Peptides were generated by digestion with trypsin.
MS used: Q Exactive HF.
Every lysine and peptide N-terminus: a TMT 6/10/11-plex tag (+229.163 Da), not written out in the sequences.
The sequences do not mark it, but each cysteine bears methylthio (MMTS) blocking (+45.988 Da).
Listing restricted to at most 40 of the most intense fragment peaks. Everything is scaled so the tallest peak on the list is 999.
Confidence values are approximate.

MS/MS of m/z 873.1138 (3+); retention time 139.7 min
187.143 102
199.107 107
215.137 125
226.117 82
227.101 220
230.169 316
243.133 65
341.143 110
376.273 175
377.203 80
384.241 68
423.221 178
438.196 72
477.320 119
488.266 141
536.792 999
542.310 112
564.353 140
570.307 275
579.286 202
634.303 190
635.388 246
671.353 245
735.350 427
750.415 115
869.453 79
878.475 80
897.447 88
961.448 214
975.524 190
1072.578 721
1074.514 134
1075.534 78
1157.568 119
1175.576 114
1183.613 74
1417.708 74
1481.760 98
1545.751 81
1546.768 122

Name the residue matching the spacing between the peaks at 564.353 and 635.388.
Delta = 71.035; match: alanine (A) (residue mass 71.037).

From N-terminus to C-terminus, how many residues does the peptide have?
It contains 20 residues.

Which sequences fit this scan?
M[+15.9949]AGETPELTLEQPPQDASTK
P(correct): 99%

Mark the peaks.
536.79 is y8++; 1072.58 is y8; 735.35 is b5; 230.17 is tag ion; 570.31 is b4-CH4SO; 635.39 is y4; 671.35 is b5-CH4SO; 227.10 is int(PE); 961.45 is b7; 634.30 is b4; 975.52 is y7; 376.27 is y1; 488.27 is y7++; 564.35 is y3; 215.14 is int(LT); 1546.77 is b12 isotope; 1157.57 is b9-H2O; 477.32 is y2; 750.42 is y5; 1175.58 is b9; 341.14 is int(PQD); 199.11 is int(TP); 187.14 is int(LT-CO); 1481.76 is b12-CH4SO; 897.45 is b7-CH4SO; 226.12 is int(QP); 1545.75 is b12; 878.48 is y6; 377.20 is b1; 1183.61 is y9-NH3; 1417.71 is b11; 438.20 is int(PPQD); 384.24 is b2-CH4SO; 243.13 is int(EL)

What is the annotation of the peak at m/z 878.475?
The annotation at m/z 878.475 is y6, which stands for the last 6 residues (QDASTK), charge 1+.